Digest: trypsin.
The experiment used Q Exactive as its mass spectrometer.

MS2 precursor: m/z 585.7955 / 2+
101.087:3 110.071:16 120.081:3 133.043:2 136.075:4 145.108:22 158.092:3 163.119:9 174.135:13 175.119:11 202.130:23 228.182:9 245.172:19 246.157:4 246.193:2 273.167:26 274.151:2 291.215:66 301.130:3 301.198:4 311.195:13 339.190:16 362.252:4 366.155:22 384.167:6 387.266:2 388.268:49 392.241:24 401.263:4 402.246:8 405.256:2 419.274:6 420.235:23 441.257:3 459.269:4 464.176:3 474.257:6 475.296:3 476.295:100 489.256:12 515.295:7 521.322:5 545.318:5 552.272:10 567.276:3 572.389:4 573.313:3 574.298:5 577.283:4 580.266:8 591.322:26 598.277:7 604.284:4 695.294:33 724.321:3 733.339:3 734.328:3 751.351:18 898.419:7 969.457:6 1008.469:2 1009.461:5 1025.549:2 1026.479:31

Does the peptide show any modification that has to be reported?
Yes. What should be reported: an iTRAQ 4-plex tag on the N-terminus, carbamidomethylation on C4, deamidation on N5 and an iTRAQ 4-plex tag on K8.

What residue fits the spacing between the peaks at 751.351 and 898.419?
The residue matching the gap of 147.068 is phenylalanine (F), residue mass 147.068.

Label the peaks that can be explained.
ion	m/z
y1 +K[iTRAQ4plex]	291.215
y2 +Q	419.274
y3 +G	476.295
y4 +N[Deamidated]	591.322
y5 +C[Carbamidomethyl]	751.351
y6 +F	898.419
y7 +A	969.457
b1 +[iTRAQ4plex]-G	202.130
b2 +A	273.167
b3 +F	420.235
b4 +C[Carbamidomethyl]	580.266
b5 +N[Deamidated]	695.294
y2-H2O	401.263
y2-NH3	402.246
y3-NH3	459.269
y4-H2O	573.313
y4-NH3	574.298
y5-NH3	734.328
a1	174.135
a2	245.172
a3	392.241
a4	552.272
precursor-NH3++	577.283
immonium F	120.081
immonium C(cam)	133.043
whole tag	145.108

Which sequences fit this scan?
[iTRAQ4plex]-GAFC[Carbamidomethyl]N[Deamidated]GQK[iTRAQ4plex]
How sure: 99%

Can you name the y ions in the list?
y1, y2, y3, y4, y5, y6 and y7.

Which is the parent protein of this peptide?
Inositol monophosphatase 1 (Impa1, O55023), residues 138 to 145.

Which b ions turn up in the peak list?
b1, b2, b3, b4 and b5.